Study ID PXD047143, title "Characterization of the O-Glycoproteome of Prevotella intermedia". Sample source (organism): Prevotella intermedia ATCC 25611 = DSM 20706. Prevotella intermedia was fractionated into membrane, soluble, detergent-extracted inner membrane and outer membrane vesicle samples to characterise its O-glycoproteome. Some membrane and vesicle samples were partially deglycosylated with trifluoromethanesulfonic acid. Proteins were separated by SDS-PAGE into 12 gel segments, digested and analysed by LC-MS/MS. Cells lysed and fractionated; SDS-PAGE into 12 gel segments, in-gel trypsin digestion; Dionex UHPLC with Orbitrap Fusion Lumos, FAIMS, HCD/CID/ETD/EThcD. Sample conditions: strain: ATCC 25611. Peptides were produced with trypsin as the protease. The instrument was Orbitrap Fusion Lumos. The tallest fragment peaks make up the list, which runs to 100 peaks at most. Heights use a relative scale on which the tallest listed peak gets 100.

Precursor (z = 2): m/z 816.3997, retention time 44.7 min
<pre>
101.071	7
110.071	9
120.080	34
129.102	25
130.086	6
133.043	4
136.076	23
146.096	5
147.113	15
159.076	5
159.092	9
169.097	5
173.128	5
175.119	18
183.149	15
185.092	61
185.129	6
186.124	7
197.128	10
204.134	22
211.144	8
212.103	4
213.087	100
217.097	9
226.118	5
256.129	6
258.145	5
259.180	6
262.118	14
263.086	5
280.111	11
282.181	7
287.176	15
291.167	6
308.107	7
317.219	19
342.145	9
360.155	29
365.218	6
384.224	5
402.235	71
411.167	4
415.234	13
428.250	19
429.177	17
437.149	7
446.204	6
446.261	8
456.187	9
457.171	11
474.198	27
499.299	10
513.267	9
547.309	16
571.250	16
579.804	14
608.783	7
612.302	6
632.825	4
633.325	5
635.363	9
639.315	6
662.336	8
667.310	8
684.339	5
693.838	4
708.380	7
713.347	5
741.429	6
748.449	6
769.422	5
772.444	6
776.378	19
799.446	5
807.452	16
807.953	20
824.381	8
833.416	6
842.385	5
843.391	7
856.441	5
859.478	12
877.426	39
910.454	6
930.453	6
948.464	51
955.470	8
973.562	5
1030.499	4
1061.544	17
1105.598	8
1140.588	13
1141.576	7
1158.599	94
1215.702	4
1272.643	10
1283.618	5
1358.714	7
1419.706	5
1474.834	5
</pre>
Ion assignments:
120.08,imm(F)
129.10,y1-H2O
130.09,y1-NH3
147.11,y1
183.15,internal-PL-CO
185.09,a2
185.13,internal-LA
186.12,y2-H2O
204.13,y2
211.14,internal-PL
212.10,internal-NP
213.09,b2
262.12,internal-FN
282.18,internal-PLA
317.22,y3
342.15,b3-H2O
360.16,b3
428.25,y4-H2O
446.20,a4
446.26,y4
456.19,b4-H2O
457.17,b4-NH3
474.20,b4
547.31,y5
571.25,b5
579.80,y11²⁺
612.30,internal-PLATND
662.34,y6
667.31,b6-NH3
684.34,b6
776.38,y7
877.43,y8
930.45,y9-H2O
948.46,y9
1061.54,y10
1140.59,y11-H2O
1141.58,y11-NH3
1158.60,y11
1272.64,y12
1419.71,y13
Suggested sequence: (+26)-GEFNPLATNDTELGK, probability 70%; alternatively other, probability 30%